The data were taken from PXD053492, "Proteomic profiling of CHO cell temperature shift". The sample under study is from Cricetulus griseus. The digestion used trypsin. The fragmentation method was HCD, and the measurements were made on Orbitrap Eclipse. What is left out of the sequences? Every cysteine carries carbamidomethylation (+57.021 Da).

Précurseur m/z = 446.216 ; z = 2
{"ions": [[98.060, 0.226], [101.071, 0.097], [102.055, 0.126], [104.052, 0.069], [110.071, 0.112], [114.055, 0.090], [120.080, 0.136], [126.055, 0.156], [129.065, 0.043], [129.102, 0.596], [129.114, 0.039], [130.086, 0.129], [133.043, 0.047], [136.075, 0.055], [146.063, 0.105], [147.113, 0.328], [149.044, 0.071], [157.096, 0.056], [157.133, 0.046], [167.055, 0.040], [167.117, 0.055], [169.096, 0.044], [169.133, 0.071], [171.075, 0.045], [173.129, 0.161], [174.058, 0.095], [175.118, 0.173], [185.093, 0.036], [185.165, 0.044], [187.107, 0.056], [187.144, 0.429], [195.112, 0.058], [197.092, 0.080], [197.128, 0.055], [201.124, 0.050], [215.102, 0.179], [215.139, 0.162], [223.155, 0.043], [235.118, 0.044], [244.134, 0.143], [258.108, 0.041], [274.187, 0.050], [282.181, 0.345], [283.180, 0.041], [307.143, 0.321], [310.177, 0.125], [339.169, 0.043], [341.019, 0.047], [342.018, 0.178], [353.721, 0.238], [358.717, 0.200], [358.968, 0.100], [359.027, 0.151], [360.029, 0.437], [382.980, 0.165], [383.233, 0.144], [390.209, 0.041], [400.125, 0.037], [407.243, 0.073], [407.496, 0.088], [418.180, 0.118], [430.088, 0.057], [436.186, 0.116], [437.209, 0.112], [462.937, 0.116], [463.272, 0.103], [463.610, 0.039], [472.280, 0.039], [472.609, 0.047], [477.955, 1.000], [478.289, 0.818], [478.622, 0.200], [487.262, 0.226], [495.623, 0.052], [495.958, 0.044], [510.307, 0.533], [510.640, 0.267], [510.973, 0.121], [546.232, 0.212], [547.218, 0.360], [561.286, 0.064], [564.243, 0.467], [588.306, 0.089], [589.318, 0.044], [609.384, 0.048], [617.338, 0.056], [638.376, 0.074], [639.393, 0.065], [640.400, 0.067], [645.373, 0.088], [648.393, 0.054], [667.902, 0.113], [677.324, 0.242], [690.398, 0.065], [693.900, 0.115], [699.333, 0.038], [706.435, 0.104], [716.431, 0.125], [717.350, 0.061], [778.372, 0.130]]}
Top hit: [+42.0106]-ATLQECK (confidence 0.99)
Chemical formula: C36H62N10O14S | Monoisotopic mass: 890.4168 Da | Share of listed intensity explained: 27% | Cleavages seen: 6 of 6 | Protein match: Lysine--tRNA ligase (KARS1, P37879) | Position in protein: 2-8 | Taxon: Cricetulus griseus
Annotation:
101.07 → immonium Q
102.06 → immonium E
114.06 → b1
129.10 → y1-H2O
130.09 → y1-NH3
133.04 → immonium C(cam)
147.11 → y1
187.11 → a2
197.09 → b2-H2O
215.10 → b2
307.14 → y2
310.18 → b3-H2O
339.17 → y5^2
436.19 → y3
437.21 → p-H2O^2
546.23 → y4-H2O
547.22 → y4-NH3
564.24 → y4
677.32 → y5
778.37 → y6